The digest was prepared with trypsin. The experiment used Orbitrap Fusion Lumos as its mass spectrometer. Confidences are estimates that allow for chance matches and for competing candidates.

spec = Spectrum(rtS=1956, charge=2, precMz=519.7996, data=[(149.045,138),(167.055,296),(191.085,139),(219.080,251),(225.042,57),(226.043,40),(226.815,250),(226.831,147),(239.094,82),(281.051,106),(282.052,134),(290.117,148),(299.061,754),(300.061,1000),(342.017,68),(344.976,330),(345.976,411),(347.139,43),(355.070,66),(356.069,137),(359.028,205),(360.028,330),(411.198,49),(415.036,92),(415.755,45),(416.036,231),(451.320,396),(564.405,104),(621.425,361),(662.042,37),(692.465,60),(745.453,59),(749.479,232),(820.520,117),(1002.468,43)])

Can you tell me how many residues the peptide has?
A total of 8 residues.

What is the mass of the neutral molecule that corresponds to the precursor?
The calculation (m/z − 1.00728) × 2 returns 1037.585 Da.

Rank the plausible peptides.
M(+15.99)AAGAGIK(+304.21) - 0.99

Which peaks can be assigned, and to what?
191.085 [a2]; 219.080 [b2]; 290.117 [b3]; 347.139 [b4]; 411.198 [b6-CH4SO]; 451.320 [y1]; 564.405 [y2]; 621.425 [y3]; 692.465 [y4]; 749.479 [y5]; 820.520 [y6]

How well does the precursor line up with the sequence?
From the calculated m/z, 519.8005, an error of -1.7 ppm follows.

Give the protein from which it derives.
Major outer membrane protein (Bd0427, Q6MQN4), residues 313 to 320.

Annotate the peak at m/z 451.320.
For m/z 451.320, the assignment is y1: the last residue (K), charge 1+.